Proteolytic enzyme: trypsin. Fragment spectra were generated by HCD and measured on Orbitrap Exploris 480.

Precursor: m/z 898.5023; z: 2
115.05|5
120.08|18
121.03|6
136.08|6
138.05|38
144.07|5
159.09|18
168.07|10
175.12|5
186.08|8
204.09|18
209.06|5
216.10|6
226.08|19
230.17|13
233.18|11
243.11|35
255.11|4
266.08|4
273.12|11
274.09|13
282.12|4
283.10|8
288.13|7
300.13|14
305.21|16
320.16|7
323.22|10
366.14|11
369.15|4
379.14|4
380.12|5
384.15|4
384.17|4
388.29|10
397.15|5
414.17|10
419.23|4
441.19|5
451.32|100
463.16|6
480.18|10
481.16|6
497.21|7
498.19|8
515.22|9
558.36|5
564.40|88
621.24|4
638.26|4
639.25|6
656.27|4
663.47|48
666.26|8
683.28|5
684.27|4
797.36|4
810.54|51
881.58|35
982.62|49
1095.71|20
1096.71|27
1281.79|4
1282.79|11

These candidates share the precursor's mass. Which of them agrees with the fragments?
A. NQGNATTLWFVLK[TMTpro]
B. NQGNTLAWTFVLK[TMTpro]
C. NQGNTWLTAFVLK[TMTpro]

The peptide is NQGNTWLTAFVLK[TMTpro] (C). The number of matched b and y ions is 7 for A, 9 for B and 12 for C.

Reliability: very strong, 99%
Fragment annotation: 451.32 is y1; 564.40 is y2; 810.54 is y4; 982.62 is y6; 663.47 is y3; 243.11 is b2; 881.58 is y5; 1096.71 is y7 M+1; 1095.71 is y7; 226.08 is b2-NH3; 159.09 is imm. W; 120.08 is imm. F; 305.21 is intact tag; 300.13 is b3; 273.12 is int GNT; 414.17 is b4; 515.22 is b5; 283.10 is b3-NH3; 498.19 is b5-NH3; 288.13 is int TW; 497.21 is b5-H2O; 320.16 is int TAF; 216.10 is int NT; 397.15 is b4-NH3; 683.28 is b6-H2O; 1281.79 is y8; 797.36 is b7-NH3; 419.23 is int TAFV; 255.11 is int GNT-H2O; 684.27 is b6-NH3; 282.12 is b3-H2O